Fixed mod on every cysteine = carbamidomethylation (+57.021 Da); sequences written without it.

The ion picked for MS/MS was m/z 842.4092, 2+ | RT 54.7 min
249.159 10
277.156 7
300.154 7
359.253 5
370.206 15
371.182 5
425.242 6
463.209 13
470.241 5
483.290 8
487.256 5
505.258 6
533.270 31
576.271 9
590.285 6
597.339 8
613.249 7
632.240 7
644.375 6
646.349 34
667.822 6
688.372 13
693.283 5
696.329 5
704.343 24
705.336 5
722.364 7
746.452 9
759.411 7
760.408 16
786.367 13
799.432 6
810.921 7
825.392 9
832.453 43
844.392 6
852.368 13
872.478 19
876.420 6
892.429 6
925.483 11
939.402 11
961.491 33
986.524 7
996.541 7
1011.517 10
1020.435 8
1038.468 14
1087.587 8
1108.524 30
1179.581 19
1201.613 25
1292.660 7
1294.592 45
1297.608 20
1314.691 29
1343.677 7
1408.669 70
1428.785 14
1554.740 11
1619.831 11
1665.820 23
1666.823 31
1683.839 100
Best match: LYLDAM(+15.99)ESVLSNNAK
Probability correct: 99%
Competing matches: nothing close
Mods: oxidation on M6
Chemical formula: C72H118N18O26S
Monoisotopic mass: 1682.8185 Da
Precursor error: -8.7 ppm
Bonds covered: 9 of 14
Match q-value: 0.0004
Order not shown by the fragments: L1-Y2, S11-K15
Explained peaks: a2 249.159, b2 277.156, int. LDA 300.154, b4-H2O 487.256, b4 505.258, y5 533.270, y11^2 590.285, y6 646.349, y13^2 704.343, b6-H2O 705.336, y8 832.453, b7 852.368, b8 939.402, y9 961.491, b9 1038.468, y10 1108.524, y11 1179.581, y12 1294.592, y13-CH4SO 1343.677

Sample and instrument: Proteins were cut into peptides with trypsin. These spectra were measured on timsTOF Pro.